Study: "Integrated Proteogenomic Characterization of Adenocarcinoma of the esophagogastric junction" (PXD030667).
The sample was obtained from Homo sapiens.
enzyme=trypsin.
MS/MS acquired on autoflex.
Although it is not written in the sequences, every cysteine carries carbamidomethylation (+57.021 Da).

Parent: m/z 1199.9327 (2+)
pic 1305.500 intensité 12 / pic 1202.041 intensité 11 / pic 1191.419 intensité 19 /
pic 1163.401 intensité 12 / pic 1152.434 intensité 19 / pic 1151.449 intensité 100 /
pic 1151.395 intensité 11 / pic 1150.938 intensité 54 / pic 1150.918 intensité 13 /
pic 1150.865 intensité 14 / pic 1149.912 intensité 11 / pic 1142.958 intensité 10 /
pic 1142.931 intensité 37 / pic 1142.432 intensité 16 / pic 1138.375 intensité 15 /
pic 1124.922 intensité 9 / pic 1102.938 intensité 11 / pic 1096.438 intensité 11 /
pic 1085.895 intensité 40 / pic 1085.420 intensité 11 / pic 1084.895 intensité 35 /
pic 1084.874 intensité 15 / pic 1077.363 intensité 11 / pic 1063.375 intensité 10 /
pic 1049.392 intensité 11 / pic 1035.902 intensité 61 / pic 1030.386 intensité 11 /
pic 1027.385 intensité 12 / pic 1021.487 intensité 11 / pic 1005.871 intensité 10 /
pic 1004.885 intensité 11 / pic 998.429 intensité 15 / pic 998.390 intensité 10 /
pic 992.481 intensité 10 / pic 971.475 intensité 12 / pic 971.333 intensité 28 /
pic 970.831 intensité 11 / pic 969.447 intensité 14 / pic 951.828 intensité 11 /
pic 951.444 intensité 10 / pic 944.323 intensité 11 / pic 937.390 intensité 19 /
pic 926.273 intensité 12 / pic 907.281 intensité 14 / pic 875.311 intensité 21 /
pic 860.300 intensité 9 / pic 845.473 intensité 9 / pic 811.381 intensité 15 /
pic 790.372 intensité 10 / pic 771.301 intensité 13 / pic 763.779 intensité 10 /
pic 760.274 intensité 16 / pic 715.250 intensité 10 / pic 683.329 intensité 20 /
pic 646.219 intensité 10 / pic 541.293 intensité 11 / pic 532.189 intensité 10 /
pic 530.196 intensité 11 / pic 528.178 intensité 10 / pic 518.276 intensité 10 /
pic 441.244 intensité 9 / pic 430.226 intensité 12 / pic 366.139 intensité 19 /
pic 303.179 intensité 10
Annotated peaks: y2 +QR 303.179 | y5 +NEH 683.329 | y6 +Q 811.381 | y8 +TG 969.447 | y16^2+ 970.831 | y18^2+ +PM 1084.895 | b7 760.274 | b8 +D 875.311 | y8-H2O 951.444 | y13-H3PO4^2+ 771.301 | y18-H3PO4^2+ 1035.902 | b9-H3PO4 944.323 | p-H3PO4^2+ 1150.938 | p-NH3^2+ 1191.419 | int. PMDAD 530.196 | p-H3PO4^2+ 13C 1151.449
Top hit: TEPMDADDS(ph)NNCTGQNEHQR, probability 0.85
Monoisotopic mass: 2397.8587 Da
Precursor error: -3.3 ppm
Explained intensity: 40%
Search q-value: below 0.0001